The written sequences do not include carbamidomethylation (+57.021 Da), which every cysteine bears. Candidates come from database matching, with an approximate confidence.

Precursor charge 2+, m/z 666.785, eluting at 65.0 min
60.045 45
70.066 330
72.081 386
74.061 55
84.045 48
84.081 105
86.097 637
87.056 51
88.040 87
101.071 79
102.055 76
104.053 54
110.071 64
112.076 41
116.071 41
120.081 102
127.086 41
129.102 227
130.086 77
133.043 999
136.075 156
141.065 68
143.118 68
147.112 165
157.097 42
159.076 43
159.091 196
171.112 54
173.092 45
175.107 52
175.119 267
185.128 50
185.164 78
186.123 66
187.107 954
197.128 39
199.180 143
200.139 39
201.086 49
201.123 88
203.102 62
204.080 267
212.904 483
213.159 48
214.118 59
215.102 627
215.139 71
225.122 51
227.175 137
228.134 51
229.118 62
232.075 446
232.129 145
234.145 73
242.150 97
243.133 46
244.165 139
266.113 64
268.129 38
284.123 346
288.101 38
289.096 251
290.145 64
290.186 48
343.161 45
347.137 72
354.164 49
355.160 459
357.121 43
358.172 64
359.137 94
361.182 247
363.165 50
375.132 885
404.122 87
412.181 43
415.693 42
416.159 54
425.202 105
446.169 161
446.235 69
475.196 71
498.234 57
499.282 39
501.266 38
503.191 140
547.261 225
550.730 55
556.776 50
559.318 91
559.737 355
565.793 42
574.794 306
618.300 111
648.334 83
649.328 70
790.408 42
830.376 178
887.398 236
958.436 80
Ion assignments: 175.119 y(1)+, 290.145 y(2)+, 361.182 y(3)+, 547.261 y(4)+, 618.300 y(5)+, 830.376 y(7)+, 415.693 y(7)++, 887.398 y(8)+, 958.436 y(9)+, 559.737 y(10)++, 215.102 b(2)+, 375.132 b(3)+, 446.169 b(4)+, 503.191 b(5)+, 550.730 y(10)-H2O++, 357.121 b(3)-H2O+, 88.040 a(1)+, 187.107 a(2)+, 347.137 a(3)+, 475.196 a(5)+, 284.123 int(PDA), 289.096 int(CAG), 70.066 P immonium, 72.081 V immonium, 133.043 C(cam) immonium, 159.091 W immonium
Leading candidate: DVCAGPDAWADR (confidence 99%)
Molecular formula: C55H81N17O20S; Protein: guanosine-diphosphatase (CNAG_03996, J9VJB3); Location: 589-600; Precursor neutral mass: 1331.555 Da

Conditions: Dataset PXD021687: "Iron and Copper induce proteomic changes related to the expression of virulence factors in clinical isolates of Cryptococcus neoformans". The biological material was derived from Cryptococcus neoformans VNI. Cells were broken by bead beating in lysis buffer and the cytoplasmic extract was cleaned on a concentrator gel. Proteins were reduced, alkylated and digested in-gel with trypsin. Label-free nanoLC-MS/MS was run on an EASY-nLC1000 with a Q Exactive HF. Sample conditions: strain: clinical isolate 2807 (VNI); material: cytoplasmic protein extract of yeast cells; medium: minimal medium. Digest: trypsin. Note that the instrument was Q Exactive HF.